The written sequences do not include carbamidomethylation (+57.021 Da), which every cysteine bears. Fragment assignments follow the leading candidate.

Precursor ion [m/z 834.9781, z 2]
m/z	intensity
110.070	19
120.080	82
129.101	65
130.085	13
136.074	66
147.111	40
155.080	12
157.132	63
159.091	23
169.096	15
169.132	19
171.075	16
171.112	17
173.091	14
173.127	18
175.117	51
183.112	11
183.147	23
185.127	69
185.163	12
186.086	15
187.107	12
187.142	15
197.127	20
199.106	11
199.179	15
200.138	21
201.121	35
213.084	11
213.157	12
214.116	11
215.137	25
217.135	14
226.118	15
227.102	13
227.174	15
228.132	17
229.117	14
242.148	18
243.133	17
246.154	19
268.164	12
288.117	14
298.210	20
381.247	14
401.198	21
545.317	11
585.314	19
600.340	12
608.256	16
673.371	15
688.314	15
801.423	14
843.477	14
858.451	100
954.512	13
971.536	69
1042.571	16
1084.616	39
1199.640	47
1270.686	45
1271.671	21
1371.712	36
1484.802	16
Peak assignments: y1 = 175.117; y2 = 246.154; y4 = 545.317; y5 = 673.371; y6 = 801.423; y7 = 858.451; y8 = 971.536; y9 = 1084.616; y10 = 1199.640; y11 = 1270.686; y12 = 1371.712; y13 = 1484.802; b2 = 185.127; b3 = 298.210; b6 = 585.314; y8-NH3 = 954.512; b4-H2O = 381.247; a2 = 157.132; int TA-H2O = 155.080; int LG = 171.112; int TA = 173.091; int GQ = 186.086; int LT-CO = 187.142; int LT-H2O = 197.127; int IL-CO = 199.179; int DL-CO = 201.121; int LT = 215.137; int IL = 227.174; int DL = 229.117; int TAD = 288.117; int LTAD = 401.198; imm(W) = 159.091
Peptide matches:
  AILTADLLGQQWLAR, firm
Modifications: none
Calculated monoisotopic mass: 1667.9359 Da
Error: +3.4 ppm
Explained intensity: 57%
Bonds covered: 12 of 14
Neutral mass: 1667.942 Da
Order not shown by the fragments: A1-I2, W12-L13

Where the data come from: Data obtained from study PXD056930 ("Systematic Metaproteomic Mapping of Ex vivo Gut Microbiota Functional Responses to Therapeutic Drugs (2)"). Sample conditions: organism: human gut metagenome; material: feces (ex vivo cultured gut microbiota). The protease used was trypsin. Peptides were fragmented with HCD and the spectra were recorded on Orbitrap Exploris 480.